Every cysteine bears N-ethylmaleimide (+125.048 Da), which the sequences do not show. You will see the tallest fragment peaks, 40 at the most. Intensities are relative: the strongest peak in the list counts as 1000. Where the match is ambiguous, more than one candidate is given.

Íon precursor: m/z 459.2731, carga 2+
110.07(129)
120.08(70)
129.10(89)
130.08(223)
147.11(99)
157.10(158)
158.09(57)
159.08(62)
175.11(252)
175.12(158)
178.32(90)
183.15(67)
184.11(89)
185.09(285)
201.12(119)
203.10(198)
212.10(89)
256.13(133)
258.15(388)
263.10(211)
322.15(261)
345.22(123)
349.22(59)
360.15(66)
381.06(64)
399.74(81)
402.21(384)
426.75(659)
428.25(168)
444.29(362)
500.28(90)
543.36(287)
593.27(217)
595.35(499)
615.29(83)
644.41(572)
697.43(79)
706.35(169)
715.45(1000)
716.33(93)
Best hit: TTATVVAVR (0.99)
Calculated monoisotopic mass: 916.5342 Da | Share of listed intensity explained: 45% | Bond coverage: 6 of 8 | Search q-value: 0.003 | Peptide ends: one end was not made by the enzyme | Order not shown by the fragments: A7-V8
Fragment ions: 158.09: y1-NH3; 175.11: a2; 175.12: y1; 185.09: b2-H2O; 201.12: internal TV; 203.10: b2; 256.13: b3-H2O; 345.22: y3; 349.22: y7-H2O++; 399.74: y8-H2O++; 444.29: y4; 543.36: y5; 644.41: y6; 697.43: y7-H2O; 715.45: y7

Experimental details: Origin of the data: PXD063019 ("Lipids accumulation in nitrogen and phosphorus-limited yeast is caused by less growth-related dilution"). Species listed for the study: Yarrowia lipolytica and Rhodotorula toruloides. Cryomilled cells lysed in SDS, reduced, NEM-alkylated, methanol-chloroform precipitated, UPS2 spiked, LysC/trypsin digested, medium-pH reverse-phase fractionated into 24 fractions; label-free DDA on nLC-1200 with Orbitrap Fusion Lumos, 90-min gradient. Sample details: strain: IFO0880; material: cells; method: label-free data-dependent acquisition, Orbitrap Fusion Lumos. The peptides come from proteins digested with trypsin. The peptide ions were fragmented by HCD.